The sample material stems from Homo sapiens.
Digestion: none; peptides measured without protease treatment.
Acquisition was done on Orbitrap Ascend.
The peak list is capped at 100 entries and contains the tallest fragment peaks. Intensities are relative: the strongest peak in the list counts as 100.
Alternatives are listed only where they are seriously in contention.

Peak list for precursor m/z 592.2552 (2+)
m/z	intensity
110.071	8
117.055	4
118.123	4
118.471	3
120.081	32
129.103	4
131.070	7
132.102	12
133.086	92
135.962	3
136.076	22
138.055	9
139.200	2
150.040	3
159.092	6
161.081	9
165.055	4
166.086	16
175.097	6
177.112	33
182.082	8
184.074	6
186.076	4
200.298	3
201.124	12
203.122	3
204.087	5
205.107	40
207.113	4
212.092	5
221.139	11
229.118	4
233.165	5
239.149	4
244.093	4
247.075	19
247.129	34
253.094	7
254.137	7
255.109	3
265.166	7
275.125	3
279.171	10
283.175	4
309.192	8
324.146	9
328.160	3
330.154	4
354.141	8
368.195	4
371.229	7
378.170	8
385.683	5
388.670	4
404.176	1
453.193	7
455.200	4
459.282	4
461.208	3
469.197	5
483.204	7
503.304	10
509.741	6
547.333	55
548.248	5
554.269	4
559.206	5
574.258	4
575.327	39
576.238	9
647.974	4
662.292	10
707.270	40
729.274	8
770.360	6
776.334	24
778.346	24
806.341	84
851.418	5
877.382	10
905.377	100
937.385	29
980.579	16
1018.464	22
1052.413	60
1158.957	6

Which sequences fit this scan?
#1 WHHDMVMDL (0.99)

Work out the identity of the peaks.
110.071 imm. H | 132.102 y1 | 159.092 imm. W | 229.118 y2-H2O | 247.129 y2 | 324.146 b2 | 354.141 b5++ | 378.170 y3 | 461.208 b3 | 469.197 b7++ | 483.204 int(HDMV) | 576.238 b4 | 707.270 b5 | 778.346 a6 | 806.341 b6 | 937.385 b7 | 1052.413 b8

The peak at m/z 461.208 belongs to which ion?
What appears at m/z 461.208 is b3, namely the first 3 residues (WHH), charge 1+.